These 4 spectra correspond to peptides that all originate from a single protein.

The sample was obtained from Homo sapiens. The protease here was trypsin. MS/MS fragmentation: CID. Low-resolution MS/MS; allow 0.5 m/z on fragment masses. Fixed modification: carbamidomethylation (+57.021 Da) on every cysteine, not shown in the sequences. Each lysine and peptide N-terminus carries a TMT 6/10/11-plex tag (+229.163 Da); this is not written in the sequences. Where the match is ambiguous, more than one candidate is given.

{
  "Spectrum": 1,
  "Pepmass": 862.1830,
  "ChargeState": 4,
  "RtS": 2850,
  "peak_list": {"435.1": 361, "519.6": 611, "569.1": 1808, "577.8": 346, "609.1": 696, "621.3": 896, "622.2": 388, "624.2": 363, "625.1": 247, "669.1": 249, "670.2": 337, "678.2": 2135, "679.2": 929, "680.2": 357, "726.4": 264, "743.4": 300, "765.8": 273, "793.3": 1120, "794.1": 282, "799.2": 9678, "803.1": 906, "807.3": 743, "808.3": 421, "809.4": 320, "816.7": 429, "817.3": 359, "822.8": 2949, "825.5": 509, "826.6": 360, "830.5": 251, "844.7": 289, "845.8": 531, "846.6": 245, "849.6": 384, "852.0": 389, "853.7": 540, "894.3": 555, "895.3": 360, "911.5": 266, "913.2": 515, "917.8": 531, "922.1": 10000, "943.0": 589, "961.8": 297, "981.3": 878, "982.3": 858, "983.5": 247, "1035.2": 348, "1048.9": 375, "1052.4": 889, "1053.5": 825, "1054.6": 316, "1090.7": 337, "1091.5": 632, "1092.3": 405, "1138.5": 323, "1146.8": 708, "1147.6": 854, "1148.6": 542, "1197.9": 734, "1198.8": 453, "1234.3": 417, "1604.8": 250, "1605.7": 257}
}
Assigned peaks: 678.2 = y6 | 679.2 = y6 M+1 | 803.1 = y15++ | 621.3 = y5 | 1052.4 = y10 | 981.3 = y9 | 807.3 = y7 | 894.3 = y8 | 825.5 = b6 | 622.2 = y5 M+1 | 435.1 = y3 | 895.3 = y8 M+1 | 726.4 = b5 | 1605.7 = y15 M+1 | 1604.8 = y15
Candidates, best first: {"LNPDGVETVNDTKPELNVASSEGGEMER": 0.99}

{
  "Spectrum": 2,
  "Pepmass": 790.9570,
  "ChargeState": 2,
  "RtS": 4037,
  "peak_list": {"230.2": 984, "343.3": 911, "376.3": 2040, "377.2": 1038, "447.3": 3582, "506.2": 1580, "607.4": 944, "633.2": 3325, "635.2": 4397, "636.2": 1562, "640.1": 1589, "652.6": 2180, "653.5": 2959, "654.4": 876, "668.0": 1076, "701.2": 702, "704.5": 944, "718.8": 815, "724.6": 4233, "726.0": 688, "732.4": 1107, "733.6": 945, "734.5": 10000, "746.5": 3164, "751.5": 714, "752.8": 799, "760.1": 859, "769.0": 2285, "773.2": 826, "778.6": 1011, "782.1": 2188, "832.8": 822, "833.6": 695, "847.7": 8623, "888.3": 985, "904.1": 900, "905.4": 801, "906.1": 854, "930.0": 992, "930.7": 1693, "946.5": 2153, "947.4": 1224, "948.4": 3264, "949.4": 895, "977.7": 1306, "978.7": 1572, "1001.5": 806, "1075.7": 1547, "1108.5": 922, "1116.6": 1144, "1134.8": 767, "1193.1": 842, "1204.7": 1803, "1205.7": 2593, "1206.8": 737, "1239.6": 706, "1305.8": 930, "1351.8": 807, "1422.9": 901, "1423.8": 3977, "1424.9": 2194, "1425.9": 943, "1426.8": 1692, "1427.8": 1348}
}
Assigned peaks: 734.5 = y4 | 847.7 = y5 | 635.2 = b3 | 447.3 = y2 | 633.2 = y3 | 948.4 = b6 | 1205.7 = b8 | 782.1 = prec-H2O++ | 946.5 = y6 | 376.3 = y1 | 1204.7 = y8 | 930.7 = b6-H2O | 506.2 = b2 | 636.2 = b3 M+1 | 1075.7 = y7 | 947.4 = y6 M+1 | 1116.6 = b7-H2O | 607.4 = a3 | 949.4 = b6 M+1 | 1134.8 = b7 | 1206.8 = b8 M+1
Candidates, best first: {"FEEVLTWAK": 0.99}

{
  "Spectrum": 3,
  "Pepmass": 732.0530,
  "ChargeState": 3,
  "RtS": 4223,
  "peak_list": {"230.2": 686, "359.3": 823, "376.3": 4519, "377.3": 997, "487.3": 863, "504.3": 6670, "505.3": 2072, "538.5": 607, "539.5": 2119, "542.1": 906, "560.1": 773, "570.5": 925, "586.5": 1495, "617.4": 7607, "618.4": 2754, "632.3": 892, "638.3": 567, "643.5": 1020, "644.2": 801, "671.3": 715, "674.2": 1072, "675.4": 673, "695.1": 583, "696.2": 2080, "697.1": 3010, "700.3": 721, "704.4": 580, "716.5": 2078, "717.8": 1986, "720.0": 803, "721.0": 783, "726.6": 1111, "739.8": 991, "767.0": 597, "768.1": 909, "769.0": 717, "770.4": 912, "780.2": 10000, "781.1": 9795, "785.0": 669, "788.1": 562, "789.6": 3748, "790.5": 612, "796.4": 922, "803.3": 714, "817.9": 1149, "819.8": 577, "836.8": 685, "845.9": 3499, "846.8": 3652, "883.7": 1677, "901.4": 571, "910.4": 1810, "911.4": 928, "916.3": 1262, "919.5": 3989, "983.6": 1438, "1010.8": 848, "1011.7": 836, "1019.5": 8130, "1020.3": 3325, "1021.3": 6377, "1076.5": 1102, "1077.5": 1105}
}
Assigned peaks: 617.4 = y3 | 504.3 = y2 | 376.3 = y1 | 789.6 = b11++ | 845.9 = b12++ | 618.4 = y3 M+1 | 696.2 = b9++ | 716.5 = y4 | 505.3 = y2 M+1 | 910.4 = b13++ | 1076.5 = b7 | 674.2 = b4 | 377.3 = y1 M+1 | 739.8 = b10++ | 770.4 = b5-H2O | 487.3 = y2-NH3
Candidates, best first: {"LEAMNQCWESVLQK": 0.99}

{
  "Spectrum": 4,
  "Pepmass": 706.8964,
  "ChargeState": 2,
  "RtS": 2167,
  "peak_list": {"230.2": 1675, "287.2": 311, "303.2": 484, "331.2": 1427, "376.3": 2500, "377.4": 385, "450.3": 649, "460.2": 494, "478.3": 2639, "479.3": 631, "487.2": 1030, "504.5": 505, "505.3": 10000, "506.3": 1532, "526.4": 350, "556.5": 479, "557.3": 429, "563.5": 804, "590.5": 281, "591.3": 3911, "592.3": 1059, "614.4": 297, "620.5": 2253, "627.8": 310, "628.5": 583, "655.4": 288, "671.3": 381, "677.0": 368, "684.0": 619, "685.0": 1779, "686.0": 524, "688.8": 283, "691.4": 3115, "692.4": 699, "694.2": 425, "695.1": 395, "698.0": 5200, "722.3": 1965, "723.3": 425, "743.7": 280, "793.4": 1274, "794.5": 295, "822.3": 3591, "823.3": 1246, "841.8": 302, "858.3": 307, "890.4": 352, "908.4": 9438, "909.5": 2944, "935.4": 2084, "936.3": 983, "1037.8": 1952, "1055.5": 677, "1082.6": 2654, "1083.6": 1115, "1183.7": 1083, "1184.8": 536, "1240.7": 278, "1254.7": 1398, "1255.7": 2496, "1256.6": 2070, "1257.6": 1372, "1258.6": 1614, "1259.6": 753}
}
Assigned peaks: 505.3 = y2 | 908.4 = b6 | 698.0 = prec-H2O++ | 591.3 = b3 | 822.3 = y5 | 691.4 = y4 | 909.5 = b6 M+1 | 1082.6 = y7 | 478.3 = b2 | 376.3 = y1 | 620.5 = y3 | 935.4 = y6 | 722.3 = b4 | 506.3 = y2 M+1 | 331.2 = b1 | 793.4 = b5 | 823.3 = y5 M+1 | 1083.6 = y7 M+1 | 592.3 = b3 M+1 | 936.3 = y6 M+1 | 563.5 = a3 | 692.4 = y4 M+1 | 450.3 = a2 | 479.3 = b2 M+1 | 460.2 = b2-H2O | 303.2 = a1 | 723.3 = b4 M+1 | 377.4 = y1 M+1 | 890.4 = b6-H2O | 794.5 = b5 M+1
Candidates, best first: {"TFLMADEK": 0.99}

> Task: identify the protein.
Microtubule-actin cross-linking factor 1, isoforms 6/7 (MACF1, O94854).